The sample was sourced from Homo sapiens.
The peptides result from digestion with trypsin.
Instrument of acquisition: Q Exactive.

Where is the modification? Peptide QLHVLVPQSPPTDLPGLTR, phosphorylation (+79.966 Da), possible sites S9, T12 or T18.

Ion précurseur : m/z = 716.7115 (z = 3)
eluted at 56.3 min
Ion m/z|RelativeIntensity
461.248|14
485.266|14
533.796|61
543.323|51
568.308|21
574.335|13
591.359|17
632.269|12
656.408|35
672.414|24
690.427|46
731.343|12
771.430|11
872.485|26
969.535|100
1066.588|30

Judged by y10(2+) at 533.796, y9 at 969.535 and y10 at 1066.588, the fit is to S9 and not to T12. y10(2+) at 533.796, y5 at 543.323 and y9 at 969.535: consistent with S9, not with T18. S9 bears the modification, and the peptide is QLHVLVPQS(+79.97)PPTDLPGLTR.

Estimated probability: 0.99
Annotation:
- 461.25: b4-NH3
- 485.27: y9(2+)
- 533.80: y10(2+)
- 543.32: y5
- 568.31: y11-H3PO4(2+)
- 574.34: b5-NH3
- 591.36: b5
- 656.41: y6
- 672.41: b6-H2O
- 690.43: b6
- 771.43: y7
- 872.49: y8
- 969.54: y9
- 1066.59: y10